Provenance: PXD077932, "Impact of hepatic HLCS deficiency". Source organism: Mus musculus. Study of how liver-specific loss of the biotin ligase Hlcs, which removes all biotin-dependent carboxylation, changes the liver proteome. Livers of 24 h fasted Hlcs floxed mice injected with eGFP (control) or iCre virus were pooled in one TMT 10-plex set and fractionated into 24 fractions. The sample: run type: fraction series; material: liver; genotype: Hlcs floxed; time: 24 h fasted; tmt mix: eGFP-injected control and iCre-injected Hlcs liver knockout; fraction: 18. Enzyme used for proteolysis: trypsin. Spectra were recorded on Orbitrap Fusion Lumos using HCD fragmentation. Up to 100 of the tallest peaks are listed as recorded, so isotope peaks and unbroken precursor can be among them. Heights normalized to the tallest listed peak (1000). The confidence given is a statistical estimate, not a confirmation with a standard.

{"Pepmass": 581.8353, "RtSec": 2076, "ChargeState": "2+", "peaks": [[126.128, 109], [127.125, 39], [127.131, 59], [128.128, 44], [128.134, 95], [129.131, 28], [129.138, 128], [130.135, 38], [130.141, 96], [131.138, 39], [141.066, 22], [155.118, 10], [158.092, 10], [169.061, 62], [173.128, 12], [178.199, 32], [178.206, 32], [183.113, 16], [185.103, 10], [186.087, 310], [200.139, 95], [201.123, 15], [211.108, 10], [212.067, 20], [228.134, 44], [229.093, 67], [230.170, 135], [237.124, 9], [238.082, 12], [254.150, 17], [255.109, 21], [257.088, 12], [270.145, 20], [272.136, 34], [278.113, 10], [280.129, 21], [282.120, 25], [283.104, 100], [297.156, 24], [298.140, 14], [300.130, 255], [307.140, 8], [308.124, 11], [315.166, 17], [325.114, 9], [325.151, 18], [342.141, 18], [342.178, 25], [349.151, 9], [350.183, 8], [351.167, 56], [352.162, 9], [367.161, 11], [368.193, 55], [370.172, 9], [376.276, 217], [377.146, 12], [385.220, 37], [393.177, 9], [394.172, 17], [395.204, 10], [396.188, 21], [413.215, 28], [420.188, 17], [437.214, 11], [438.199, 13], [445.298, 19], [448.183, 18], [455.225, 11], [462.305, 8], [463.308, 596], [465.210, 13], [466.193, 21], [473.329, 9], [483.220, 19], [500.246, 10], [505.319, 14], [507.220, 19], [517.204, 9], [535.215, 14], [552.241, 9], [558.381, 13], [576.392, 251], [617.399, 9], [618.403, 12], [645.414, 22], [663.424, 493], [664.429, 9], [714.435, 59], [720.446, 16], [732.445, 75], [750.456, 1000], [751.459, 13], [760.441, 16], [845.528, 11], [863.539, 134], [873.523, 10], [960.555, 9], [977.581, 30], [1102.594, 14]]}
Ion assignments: reporter ion 126.128, reporter ion 127.125, reporter ion 127.131, reporter ion 128.128, reporter ion 128.134, reporter ion 129.131, reporter ion 129.138, reporter ion 130.135, reporter ion 130.141, reporter ion 131.138, a2 158.092, b2-NH3 169.061, internal LS-CO 173.128, internal LS-H2O 183.113, b2 186.087, internal NL-CO 200.139, internal LS 201.123, internal NL 228.134, internal NN 229.093, cleaved tag 230.170, a3 272.136, b3-H2O 282.120, b3-NH3 283.104, internal NLS-H2O 297.156, b3 300.130, internal NLS 315.166, internal NNL 342.178, y1 376.276, a4 385.220, b4-H2O 395.204, b4-NH3 396.188, b4 413.215, y2-H2O 445.298, y2 463.308, b5-NH3 483.220, b5 500.246, y3-H2O 558.381, y3 576.392, y4-H2O 645.414, y4 663.424, y4 13C 664.429, y5-H2O 732.445, y5 750.456, y5 13C 751.459, y6-H2O 845.528, y6 863.539, y7-NH3 960.555, y7 977.581
Sequence: ANNLSSLSK[TMT6plex] - 99%
Modified residues: a TMT 6/10/11-plex tag on K9; Molecular formula: C46[13C]4H88N13[15N]O17; Monoisotopic mass: 1161.6556 Da; Precursor mass error: +0.3 ppm; Share of listed intensity explained: 85%; Bonds covered: 7 of 8; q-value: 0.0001; Taxon: Mus musculus; Neutral mass: 1161.656 Da; Order not fixed by the main ion series: A1-N2